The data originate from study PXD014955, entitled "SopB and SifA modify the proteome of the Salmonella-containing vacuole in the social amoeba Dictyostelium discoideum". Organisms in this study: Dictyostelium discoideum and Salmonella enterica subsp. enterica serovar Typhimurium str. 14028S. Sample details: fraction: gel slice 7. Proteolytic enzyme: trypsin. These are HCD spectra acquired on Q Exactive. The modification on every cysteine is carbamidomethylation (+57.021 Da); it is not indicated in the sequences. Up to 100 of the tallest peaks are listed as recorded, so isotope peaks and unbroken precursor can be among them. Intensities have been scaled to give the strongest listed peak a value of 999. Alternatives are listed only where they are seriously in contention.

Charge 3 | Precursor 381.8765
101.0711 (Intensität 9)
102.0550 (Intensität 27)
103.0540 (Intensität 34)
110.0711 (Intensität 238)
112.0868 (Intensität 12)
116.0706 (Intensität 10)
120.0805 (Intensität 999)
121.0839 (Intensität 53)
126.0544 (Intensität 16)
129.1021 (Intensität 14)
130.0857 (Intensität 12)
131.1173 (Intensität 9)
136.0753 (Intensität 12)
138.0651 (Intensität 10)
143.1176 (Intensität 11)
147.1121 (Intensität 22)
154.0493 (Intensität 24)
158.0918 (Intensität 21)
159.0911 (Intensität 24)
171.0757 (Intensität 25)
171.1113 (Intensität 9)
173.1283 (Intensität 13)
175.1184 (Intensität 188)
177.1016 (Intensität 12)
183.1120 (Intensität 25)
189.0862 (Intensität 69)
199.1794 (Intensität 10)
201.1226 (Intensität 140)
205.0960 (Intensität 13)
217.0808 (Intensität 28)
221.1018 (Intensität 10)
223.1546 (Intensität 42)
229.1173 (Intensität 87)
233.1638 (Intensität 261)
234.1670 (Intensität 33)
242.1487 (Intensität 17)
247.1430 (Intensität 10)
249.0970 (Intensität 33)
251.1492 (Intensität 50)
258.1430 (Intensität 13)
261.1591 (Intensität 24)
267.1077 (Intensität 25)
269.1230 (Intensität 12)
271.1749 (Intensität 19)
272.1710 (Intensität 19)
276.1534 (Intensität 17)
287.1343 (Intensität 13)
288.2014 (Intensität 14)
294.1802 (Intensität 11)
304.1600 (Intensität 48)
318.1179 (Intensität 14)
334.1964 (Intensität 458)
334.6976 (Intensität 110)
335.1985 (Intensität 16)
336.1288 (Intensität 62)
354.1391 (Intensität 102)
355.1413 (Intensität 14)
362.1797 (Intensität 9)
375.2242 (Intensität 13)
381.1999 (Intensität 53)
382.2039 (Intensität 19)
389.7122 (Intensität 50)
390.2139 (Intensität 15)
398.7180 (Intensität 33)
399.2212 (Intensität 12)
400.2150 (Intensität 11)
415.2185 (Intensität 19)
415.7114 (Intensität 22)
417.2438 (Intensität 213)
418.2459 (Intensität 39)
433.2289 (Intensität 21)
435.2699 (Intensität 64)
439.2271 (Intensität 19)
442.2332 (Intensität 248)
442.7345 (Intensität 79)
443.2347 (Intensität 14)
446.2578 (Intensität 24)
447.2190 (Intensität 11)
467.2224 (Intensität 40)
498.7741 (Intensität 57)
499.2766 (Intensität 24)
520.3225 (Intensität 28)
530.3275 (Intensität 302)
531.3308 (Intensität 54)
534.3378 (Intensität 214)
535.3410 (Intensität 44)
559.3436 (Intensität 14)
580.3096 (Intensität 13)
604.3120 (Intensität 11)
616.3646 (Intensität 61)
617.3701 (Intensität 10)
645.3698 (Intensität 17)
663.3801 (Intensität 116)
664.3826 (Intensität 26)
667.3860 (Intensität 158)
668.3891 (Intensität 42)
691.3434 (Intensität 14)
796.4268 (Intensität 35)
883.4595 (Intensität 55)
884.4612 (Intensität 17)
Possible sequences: {"FISEHLLER": "very high"}
PTMs: none
Monoisotopic mass: 1142.6084 Da
Matched intensity: 77%
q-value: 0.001
Measured neutral mass: 1142.608 Da
Peak assignments:
* 102.0550 = E immonium
* 110.0711 = H immonium
* 112.0868 = R-NH3 immonium
* 120.0805 = F immonium
* 121.0839 = F immonium M+1
* 158.0918 = y(1)-NH3
* 173.1283 = IS-CO internal
* 175.1184 = y(1)
* 183.1120 = IS-H2O internal
* 189.0862 = SE-CO internal
* 201.1226 = IS internal
* 217.0808 = SE internal
* 223.1546 = HL-CO internal
* 233.1638 = a(2)
* 234.1670 = a(2) M+1
* 249.0970 = EH-H2O internal
* 251.1492 = HL internal
* 261.1591 = b(2)
* 267.1077 = EH internal
* 287.1343 = y(2)-NH3
* 304.1600 = y(2)
* 334.1964 = y(5)(2+)
* 334.6976 = y(5)(2+) M+1
* 335.1985 = y(5)(2+) M+2
* 336.1288 = SEH-H2O internal
* 354.1391 = SEH internal
* 355.1413 = SEH internal M+1
* 389.7122 = y(6)-H2O(2+)
* 390.2139 = y(6)-H2O(2+) M+1
* 398.7180 = y(6)(2+)
* 399.2212 = y(6)(2+) M+1
* 400.2150 = y(3)-NH3
* 417.2438 = y(3)
* 418.2459 = y(3) M+1
* 433.2289 = y(7)-H2O(2+)
* 442.2332 = y(7)(2+)
* 442.7345 = y(7)(2+) M+1
* 443.2347 = y(7)(2+) M+2
* 467.2224 = ISEH internal
* 498.7741 = y(8)(2+)
* 499.2766 = y(8)(2+) M+1
* 530.3275 = y(4)
* 531.3308 = y(4) M+1
* 667.3860 = y(5)
* 668.3891 = y(5) M+1
* 796.4268 = y(6)
* 883.4595 = y(7)
* 884.4612 = y(7) M+1